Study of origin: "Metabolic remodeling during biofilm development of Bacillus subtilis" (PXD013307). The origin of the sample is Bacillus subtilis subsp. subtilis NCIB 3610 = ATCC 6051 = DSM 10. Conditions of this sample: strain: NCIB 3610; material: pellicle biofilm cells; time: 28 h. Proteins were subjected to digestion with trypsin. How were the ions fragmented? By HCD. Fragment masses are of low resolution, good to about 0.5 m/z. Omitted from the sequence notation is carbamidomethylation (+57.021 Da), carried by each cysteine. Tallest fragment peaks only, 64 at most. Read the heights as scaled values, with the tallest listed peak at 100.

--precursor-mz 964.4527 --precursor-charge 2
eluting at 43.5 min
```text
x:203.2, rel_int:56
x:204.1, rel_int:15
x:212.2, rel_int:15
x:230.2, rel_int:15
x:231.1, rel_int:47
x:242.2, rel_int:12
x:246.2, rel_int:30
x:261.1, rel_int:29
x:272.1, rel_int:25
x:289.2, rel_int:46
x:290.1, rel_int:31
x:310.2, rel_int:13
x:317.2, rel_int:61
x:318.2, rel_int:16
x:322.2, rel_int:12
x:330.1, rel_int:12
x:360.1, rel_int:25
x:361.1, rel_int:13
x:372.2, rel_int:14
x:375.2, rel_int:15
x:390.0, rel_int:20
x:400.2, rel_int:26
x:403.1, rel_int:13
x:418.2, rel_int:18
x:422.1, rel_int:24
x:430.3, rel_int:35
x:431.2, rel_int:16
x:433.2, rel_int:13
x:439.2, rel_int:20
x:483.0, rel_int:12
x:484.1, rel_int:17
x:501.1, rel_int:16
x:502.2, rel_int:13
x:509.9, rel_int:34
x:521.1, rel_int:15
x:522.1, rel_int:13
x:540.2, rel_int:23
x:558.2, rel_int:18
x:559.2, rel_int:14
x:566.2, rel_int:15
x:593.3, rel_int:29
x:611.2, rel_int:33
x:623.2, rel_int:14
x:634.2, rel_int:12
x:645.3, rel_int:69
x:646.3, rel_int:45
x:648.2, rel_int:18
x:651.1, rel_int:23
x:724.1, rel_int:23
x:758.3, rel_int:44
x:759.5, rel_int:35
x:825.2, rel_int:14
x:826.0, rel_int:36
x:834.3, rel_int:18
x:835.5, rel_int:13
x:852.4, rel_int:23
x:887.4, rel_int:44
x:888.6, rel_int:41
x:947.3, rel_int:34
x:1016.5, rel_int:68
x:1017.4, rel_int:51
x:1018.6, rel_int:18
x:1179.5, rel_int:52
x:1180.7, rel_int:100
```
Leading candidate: VMECQTYEELSQIAAR
How sure: 99%
Could also be: none in contention
Modified residues: only the fixed ones
Calculated mass: 1926.8815 Da
Share of listed intensity explained: 36%
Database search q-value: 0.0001
Protein: Glucosamine-6-phosphate deaminase 1 (nagB, O35000)
Position in protein: 3-18
Protein's organism: Bacillus subtilis
Order not fixed by the main ion series: V1-M2, C4-Q5, A15-R16
Peaks accounted for: 203.2 -> a2; 231.1 -> b2; 246.2 -> y2; 317.2 -> y3; 360.1 -> b3; 430.3 -> y4; 558.2 -> y5; 645.3 -> y6; 648.2 -> b5; 758.3 -> y7; 887.4 -> y8; 1016.5 -> y9; 1017.4 -> y9 isotope; 1179.5 -> y10